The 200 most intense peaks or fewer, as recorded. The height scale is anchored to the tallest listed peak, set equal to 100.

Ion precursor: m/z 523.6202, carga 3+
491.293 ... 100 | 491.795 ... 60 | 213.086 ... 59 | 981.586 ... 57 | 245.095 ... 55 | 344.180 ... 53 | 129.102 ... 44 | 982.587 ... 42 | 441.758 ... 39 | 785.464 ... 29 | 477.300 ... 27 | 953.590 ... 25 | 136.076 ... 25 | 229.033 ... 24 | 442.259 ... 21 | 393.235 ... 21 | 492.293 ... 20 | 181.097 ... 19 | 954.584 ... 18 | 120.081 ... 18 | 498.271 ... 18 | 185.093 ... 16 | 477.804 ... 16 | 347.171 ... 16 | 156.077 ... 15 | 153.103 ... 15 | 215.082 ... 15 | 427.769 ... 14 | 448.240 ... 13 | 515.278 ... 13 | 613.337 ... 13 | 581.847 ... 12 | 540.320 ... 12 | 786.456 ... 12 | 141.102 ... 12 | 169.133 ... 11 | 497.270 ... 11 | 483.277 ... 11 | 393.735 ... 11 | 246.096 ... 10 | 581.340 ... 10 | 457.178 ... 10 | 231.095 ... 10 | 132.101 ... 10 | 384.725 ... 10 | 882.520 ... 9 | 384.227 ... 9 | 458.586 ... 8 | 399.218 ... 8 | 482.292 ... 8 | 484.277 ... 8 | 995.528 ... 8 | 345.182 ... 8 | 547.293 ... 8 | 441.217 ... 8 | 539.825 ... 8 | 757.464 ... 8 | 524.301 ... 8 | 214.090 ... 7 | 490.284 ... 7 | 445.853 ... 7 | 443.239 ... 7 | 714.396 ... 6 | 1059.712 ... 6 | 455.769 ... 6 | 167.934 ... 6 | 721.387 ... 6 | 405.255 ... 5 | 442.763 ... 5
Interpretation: KSRLQTAPVPM(ox)PDL - highly likely
Modified residues: oxidation on M11 | Formula: C68H117N19O21S | Calculated monoisotopic mass: 1567.8392 Da | Mass error: -0.3 ppm | Intensity explained: 47%
Ions assigned:
b(9)++ 491.293
b(9)++ isotope 491.795
b(9) 981.586
y(3) 344.180
b(9) isotope 982.587
b(8)++ 441.758
b(7) 785.464
a(9) 953.590
b(8)++ isotope 442.259
b(7)++ 393.235
b(9)++ 2nd isotope 492.293
b(11)++ 613.337
b(7)++ isotope 393.735
int PM(ox)PD 457.178
y(1) 132.101
b(7)-NH3++ 384.725
b(8) 882.520
b(7)-H2O++ 384.227
b(9)-H2O++ 482.292
y(3) isotope 345.182
int PVPM(ox) 441.217
b(10)++ 539.825
a(7) 757.464
b(8)++ 2nd isotope 442.763

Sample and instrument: The sample analysed here came from Homo sapiens. The sample: material: frontal cortex; clinical group: Alzheimer's disease. The digest was prepared with Lys-N. Instrument = Orbitrap Eclipse; fragmentation = HCD.